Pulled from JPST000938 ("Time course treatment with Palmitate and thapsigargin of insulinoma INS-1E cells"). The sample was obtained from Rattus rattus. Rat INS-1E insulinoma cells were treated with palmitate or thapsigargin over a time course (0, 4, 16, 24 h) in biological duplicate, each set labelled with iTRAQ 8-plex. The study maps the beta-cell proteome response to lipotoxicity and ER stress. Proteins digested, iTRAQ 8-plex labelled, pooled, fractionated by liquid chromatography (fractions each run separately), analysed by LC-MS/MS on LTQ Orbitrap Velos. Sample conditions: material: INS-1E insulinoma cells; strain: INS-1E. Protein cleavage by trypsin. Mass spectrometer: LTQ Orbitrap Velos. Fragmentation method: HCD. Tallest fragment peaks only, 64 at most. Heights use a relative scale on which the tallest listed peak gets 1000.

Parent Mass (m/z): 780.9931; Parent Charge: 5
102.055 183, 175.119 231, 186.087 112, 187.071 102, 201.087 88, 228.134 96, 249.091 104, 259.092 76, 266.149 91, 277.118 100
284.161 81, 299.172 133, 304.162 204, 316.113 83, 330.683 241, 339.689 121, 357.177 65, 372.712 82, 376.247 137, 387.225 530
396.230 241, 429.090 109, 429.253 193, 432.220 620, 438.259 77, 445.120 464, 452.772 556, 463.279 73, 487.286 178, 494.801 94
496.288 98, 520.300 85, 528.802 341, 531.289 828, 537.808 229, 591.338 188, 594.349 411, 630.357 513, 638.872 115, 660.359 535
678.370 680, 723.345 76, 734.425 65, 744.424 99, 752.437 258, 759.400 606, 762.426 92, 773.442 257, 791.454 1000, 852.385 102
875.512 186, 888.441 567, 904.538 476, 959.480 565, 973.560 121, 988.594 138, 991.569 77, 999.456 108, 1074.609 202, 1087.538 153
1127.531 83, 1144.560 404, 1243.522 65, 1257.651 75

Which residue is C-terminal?
Residue: arginine (R).

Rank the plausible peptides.
(itraq8)-ASGASILSTLANLEGEETFEATM(ox)LGQAEEVVQER
Conf.: 99%

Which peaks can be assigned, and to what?
b(6) 791.454, y(4) 531.289, b(5) 678.370, y(3) 432.220, y(6) 759.400, y(7) 888.441, y(8) 959.480, b(5)-H2O 660.359, y(5) 630.357, b(7) 904.538, y(10) 1144.560, b(6)-H2O 773.442, y(1) 175.119, y(2) 304.162, b(9)-H2O 1074.609, b(4) 591.338, immonium E 102.055, y(9) 1087.538, b(1) 376.247, internal-LAN 299.172, b(8)-H2O 973.560, internal-AN 186.087, internal-TM(ox) 249.091, internal-EG 187.071, internal-FE 277.118, internal-NL 228.134, y(4)²⁺ 266.149, internal-EA 201.087, b(3) 520.300, internal-EGE 316.113, y(10)-NH3 1127.531, b(8) 991.569, internal-EE 259.092, y(11) 1257.651, b(2) 463.279, internal-NLE 357.177

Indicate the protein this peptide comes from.
T-complex protein 1 subunit alpha (Tcp1, P28480, Rattus norvegicus), residues 322 to 355.

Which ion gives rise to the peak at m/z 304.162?
Identity of m/z 304.162: y(2) - the last 2 residues (ER), charge 1+.